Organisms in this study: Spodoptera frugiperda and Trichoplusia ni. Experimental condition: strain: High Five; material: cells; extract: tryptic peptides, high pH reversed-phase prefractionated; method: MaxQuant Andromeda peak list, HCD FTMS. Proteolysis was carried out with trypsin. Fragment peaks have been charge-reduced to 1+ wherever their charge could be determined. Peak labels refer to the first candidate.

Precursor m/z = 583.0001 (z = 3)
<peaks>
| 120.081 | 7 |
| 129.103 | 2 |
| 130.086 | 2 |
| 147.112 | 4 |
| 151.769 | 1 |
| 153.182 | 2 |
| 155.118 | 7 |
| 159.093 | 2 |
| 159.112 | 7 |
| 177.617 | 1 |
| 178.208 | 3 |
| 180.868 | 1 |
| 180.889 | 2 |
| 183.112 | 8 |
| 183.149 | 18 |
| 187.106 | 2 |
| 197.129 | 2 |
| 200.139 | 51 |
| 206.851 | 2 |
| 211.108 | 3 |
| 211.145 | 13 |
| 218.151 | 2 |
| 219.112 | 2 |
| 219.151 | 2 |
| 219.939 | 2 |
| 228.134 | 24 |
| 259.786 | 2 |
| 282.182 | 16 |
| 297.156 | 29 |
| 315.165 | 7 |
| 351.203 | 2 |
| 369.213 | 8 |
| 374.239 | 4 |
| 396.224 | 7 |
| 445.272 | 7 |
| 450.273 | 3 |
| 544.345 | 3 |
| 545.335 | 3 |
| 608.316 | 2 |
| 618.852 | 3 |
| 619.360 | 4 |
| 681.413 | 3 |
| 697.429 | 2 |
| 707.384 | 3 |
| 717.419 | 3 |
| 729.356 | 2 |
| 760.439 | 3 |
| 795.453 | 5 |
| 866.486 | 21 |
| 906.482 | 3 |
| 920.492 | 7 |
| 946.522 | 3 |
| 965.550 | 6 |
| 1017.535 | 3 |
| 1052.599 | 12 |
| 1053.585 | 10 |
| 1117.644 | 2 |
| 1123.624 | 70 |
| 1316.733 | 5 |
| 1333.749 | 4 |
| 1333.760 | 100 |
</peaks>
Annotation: y1-H2O 129.103; y1-NH3 130.086; y1 147.112; y3(2+) 159.112; internal-PI-CO 183.149; internal-SV 187.106; internal-VP 197.129; a2 200.139; b2-NH3 211.108; internal-PI 211.145; y2 218.151; b2 228.134; internal-PIA 282.182; b3-H2O 297.156; b3 315.165; internal-PIAS 369.213; y4 374.239; b4-H2O 396.224; y5 445.272; y6 544.345; y13(2+) 618.852; y13(2+) M+1 619.360; y7 681.413; b15-NH3(2+) 707.384; y16(2+) 760.439; y8 795.453; y9 866.486; y10 965.550; y11 1052.599; y12 1123.624; y14-NH3 1316.733; y14 1333.760
Hits:
1. NLSVPIASVANHVAGVAK - 0.99
PTMs: none | Chemical formula: C77H131N23O23 | Monoisotopic mass: 1745.9788 Da | Share of listed intensity explained: 83% | From protein: Histone-lysine N-methyltransferase 2C-like (LOC113500809, A0A7E5W9Z4) | Residues: 3002-3019 | Organism: Trichoplusia ni